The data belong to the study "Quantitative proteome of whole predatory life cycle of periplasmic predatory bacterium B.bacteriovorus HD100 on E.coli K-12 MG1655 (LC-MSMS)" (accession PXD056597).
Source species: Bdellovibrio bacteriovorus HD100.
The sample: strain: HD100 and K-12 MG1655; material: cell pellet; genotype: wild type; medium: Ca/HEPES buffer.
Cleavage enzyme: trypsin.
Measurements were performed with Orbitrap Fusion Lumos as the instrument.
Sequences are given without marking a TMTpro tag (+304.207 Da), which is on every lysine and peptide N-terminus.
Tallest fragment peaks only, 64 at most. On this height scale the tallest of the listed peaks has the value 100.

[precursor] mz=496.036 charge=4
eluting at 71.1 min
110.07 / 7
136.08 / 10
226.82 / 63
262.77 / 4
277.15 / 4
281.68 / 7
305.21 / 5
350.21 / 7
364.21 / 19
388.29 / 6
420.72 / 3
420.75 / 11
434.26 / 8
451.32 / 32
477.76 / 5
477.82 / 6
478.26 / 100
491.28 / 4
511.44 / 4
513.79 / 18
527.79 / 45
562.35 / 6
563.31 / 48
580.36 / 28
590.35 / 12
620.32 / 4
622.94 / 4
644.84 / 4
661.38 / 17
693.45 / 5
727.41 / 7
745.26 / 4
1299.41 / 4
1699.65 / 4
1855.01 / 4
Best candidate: EGVHLDVAYLEK
How sure: 99%
Chemical formula: C78[13C]14H147N17[15N]4O26 | Calculated monoisotopic mass: 1980.1177 Da | Explained intensity: 70% | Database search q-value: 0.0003 | Species: Bdellovibrio bacteriovorus | Observed mass: 1980.115 Da
Ion assignments:
| m/z | ion |
|---|---|
| 110.07 | immonium H |
| 136.08 | immonium Y |
| 277.15 | int YL |
| 281.68 | y2-H2O++ |
| 305.21 | intact tag |
| 364.21 | b4++ |
| 420.75 | b5++ |
| 434.26 | b1 |
| 451.32 | y1 |
| 478.26 | b6++ |
| 491.28 | b2 |
| 527.79 | b7++ |
| 562.35 | a3 |
| 563.31 | b8++ |
| 580.36 | y2 |
| 590.35 | b3 |
| 644.84 | b9++ |
| 693.45 | y3 |
| 727.41 | b4 |